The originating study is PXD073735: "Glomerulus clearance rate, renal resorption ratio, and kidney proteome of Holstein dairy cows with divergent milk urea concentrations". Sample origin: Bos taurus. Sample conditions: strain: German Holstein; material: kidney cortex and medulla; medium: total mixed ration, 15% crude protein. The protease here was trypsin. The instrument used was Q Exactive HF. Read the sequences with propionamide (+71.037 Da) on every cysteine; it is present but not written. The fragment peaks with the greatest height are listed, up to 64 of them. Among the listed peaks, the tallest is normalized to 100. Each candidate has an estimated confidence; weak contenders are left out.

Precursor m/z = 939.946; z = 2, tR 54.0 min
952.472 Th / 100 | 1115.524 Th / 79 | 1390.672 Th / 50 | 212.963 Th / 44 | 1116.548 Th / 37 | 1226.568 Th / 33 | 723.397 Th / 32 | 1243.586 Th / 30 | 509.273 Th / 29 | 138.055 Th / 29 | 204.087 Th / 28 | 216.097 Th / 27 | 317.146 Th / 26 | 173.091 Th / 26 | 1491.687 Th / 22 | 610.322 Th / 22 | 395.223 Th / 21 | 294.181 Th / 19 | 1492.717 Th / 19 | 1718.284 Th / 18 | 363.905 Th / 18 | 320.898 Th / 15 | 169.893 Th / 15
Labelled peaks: 294.181 is y2 +FK; 395.223 is y3 +T; 509.273 is y4 +N; 610.322 is y5 +T; 723.397 is y6 +L; 952.472 is y9 +GGD; 1115.524 is y10 +Y; 1243.586 is y11 +Q; 1390.672 is y12 +F; 1491.687 is y13 +T; 173.091 is b2 +AT; 1226.568 is y11-NH3; 216.097 is internal SQ; 317.146 is internal TSQ
First choice: ATSQTFQYGGDLTNTFK
Assignment confidence: firm, 99%
Modifications: none; Elemental formula: C83H123N21O29; Cleavages seen: 11 of 16; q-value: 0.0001; From protein: Integrin alpha-2 (ITGA2, P53710); Location: 227-243; Observed mass: 1877.877 Da; Stretches of unproven order: A1-T2, S3-Q4, G9-D11, F16-K17